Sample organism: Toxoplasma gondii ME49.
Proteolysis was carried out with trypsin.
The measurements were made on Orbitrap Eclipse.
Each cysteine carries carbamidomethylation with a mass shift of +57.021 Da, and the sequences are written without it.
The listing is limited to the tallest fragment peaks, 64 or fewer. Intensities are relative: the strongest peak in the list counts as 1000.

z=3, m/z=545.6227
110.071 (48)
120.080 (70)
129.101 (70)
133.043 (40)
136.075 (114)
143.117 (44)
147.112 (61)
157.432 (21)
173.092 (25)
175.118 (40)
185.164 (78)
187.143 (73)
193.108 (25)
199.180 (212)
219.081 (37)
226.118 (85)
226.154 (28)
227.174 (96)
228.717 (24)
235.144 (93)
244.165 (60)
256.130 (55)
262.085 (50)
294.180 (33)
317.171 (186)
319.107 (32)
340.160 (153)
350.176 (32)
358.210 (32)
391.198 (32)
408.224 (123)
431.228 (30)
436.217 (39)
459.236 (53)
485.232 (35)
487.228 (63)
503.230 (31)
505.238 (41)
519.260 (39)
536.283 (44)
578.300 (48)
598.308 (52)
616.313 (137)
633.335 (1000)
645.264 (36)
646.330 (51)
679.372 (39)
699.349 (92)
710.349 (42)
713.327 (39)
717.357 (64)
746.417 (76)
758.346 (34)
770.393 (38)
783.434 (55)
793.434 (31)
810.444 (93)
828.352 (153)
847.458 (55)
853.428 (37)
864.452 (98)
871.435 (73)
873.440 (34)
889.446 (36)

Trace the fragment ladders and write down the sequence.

Converting the precursor at m/z 545.6227 (3+) to neutral mass gives 1633.846 Da.

The y ladder begins at 19.018 (water plus a proton) and is read from the C-terminus:
y1 147.112: +128.094 = K
y2 294.180: +147.068 = F
y3 408.224: +114.044 = N
y4 536.283: +128.059 = Q
y5 633.335: +97.052 = P
y6 746.417: +113.082 = L/I
y7 847.458: +101.041 = T
Delta mass, final y ion to intact peptide (MH+): 787.40 = an open gap

b series (read from the N-terminus; start 1.007, a proton):
b2 227.174: +226.167 = perhaps L/I + L/I
b? 616.313: +389.139 = an open gap
b? 717.357: +101.044 = T
b? 889.446: +172.089 = a gap that could be A + T

The complement of y 847.458 lies 71.05 from b 717.357: A

Together the steps give [226.167 Da][389.139 Da]TATLPQNFK, with each open stretch written as its mass. I and L are not distinguished.

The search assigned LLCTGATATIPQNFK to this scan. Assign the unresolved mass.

LL weighs 226.168, for the gap of 226.167.
C[Carbamidomethyl]TGA weighs 389.137, for the gap of 389.139.
Calculated mass 1633.850 Da; observed 1633.846 Da.

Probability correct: 0.99
What each peak is: imm(F) (120.080), y(1)-H2O (129.101), imm(C(cam)) (133.043), y(1) (147.112), int AT (173.092), a(2) (199.180), int PQ (226.118), b(2) (227.174), int CT (262.085), y(2) (294.180), y(5)++ (317.171), int CTG (319.107), int PQN (340.160), y(3)-NH3 (391.198), y(3) (408.224), int PQNF (487.228), y(4)-NH3 (519.260), y(4) (536.283), b(6)-H2O (598.308), b(6) (616.313), y(5) (633.335), b(7)-H2O (699.349), b(7) (717.357), y(6) (746.417), b(8)-H2O (770.393), y(7) (847.458), b(9)-H2O (871.435), b(9) (889.446)
Probably mixed in: LVM[Oxidation]AFVM[Oxidation]PNLQNPK/3 at m/z 545.29, with y(2) (244.165), y(3) (358.210), b(4) (431.228), b(5) (578.300), y(7) (810.444)